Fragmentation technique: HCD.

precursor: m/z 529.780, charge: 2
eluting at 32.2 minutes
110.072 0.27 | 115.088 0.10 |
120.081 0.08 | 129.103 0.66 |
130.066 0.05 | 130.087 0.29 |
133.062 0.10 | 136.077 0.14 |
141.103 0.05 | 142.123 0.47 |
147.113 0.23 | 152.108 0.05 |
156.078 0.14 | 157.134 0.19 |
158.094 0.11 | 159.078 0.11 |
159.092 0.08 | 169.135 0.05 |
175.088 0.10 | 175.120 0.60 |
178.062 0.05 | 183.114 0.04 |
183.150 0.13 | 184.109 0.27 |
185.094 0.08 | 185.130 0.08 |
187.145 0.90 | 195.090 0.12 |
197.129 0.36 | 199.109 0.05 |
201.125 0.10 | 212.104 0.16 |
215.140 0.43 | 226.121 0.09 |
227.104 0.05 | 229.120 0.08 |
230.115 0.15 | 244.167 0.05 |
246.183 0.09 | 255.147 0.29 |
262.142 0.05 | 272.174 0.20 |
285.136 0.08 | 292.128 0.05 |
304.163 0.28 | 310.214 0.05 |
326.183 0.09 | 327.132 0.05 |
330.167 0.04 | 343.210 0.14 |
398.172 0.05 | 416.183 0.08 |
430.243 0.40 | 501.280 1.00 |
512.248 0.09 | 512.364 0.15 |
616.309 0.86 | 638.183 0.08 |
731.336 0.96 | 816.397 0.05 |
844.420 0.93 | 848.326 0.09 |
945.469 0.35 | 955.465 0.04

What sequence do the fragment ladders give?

The precursor is at m/z 529.780, its charge is 2+, and its neutral mass is 1057.545 Da.

Here is the y series, read from the C-terminus and starting from water plus a proton (19.018):
y1 175.120: +156.102 = R
y2 272.174: +97.054 = P
y3 343.210: +71.036 = A
y4 430.243: +87.033 = S
y5 501.280: +71.037 = A
y6 616.309: +115.029 = D
y7 731.336: +115.027 = D
y8 844.420: +113.084 = L/I
y9 945.469: +101.049 = T
Final y -> MH+: 113.08 = L/I

The matching sequence is ITLDDASAPR, which has a calculated mass of 1057.540 Da. These steps cannot tell L from I.

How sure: 99%
What each peak is:
* 501.28 = y_5
* 731.34 = y_7
* 844.42 = y_8
* 187.15 = a_2
* 616.31 = y_6
* 175.12 = y_1
* 215.14 = b_2
* 430.24 = y_4
* 197.13 = b_2-H2O
* 945.47 = y_9
* 255.15 = y_2-NH3
* 272.17 = y_2
* 212.10 = internal-ASA-H2O
* 230.12 = internal-ASA
* 343.21 = y_3
* 159.08 = internal-AS
* 158.09 = y_1-NH3
* 201.13 = internal-LD-CO
* 326.18 = y_3-NH3
* 229.12 = internal-LD
* 310.21 = b_3-H2O
* 330.17 = internal-TLD